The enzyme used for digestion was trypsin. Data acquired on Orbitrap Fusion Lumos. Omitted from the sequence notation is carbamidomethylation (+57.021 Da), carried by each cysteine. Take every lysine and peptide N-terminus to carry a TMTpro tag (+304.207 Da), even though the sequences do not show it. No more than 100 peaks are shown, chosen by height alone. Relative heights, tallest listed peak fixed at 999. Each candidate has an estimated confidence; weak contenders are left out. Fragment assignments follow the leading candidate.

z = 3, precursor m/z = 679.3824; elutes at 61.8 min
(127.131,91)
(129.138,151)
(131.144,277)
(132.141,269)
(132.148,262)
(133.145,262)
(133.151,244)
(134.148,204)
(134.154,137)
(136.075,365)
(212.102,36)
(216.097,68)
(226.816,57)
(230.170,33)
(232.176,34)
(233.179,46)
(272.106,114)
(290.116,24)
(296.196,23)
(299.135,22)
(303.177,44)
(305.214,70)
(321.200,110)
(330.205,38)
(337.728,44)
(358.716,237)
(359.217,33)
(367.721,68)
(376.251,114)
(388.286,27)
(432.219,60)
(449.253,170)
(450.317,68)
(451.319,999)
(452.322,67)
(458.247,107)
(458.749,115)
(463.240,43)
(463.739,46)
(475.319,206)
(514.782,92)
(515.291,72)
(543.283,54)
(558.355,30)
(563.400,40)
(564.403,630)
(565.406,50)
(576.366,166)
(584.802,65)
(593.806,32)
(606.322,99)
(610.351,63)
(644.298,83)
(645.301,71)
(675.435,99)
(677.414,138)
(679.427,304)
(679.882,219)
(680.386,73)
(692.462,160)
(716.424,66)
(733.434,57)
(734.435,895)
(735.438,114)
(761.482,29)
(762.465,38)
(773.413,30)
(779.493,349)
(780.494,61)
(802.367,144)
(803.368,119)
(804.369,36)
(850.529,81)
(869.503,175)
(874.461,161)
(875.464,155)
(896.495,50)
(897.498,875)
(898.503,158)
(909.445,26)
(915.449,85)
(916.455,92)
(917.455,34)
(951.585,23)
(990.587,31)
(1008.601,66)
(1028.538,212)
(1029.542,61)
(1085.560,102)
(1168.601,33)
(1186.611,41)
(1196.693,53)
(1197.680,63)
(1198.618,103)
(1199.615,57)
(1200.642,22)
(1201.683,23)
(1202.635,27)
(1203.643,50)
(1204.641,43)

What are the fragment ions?
127.131 = tag reporter | 129.138 = tag reporter | 131.144 = tag reporter | 132.141 = tag reporter | 132.148 = tag reporter | 133.145 = tag reporter | 133.151 = tag reporter | 134.148 = tag reporter | 134.154 = tag reporter | 136.075 = immonium Y | 216.097 = int SQ | 272.106 = int MGT-H2O | 290.116 = int MGT | 305.214 = cleaved tag | 376.251 = b1 | 451.319 = y1 | 452.322 = y1 isotope | 475.319 = b2 | 558.355 = b3-H2O | 564.403 = y2 | 565.406 = y2 isotope | 576.366 = b3 | 675.435 = y3-NH3 | 677.414 = b4 | 692.462 = y3 | 716.424 = b5-H2O | 734.435 = b5 | 735.438 = b5 isotope | 761.482 = y4-H2O | 762.465 = y4-NH3 | 779.493 = y4 | 780.494 = y4 isotope | 850.529 = y5 | 869.503 = a6 | 897.498 = b6 | 898.503 = b6 isotope | 951.585 = y6 | 990.587 = y7-H2O | 1008.601 = y7 | 1028.538 = b7 | 1029.542 = b7 isotope | 1085.560 = b8 | 1168.601 = b9-H2O | 1186.611 = b9

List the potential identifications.
AVTTGYMGTASQIK (confident)

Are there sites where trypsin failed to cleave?
No missed sites.

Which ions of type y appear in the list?
y1, y2, y3, y4, y5, y6 and y7.

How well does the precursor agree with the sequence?
Computed m/z 679.3829, giving -0.8 ppm error.

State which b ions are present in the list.
b1, b2, b3, b4, b5, b6, b7, b8 and b9.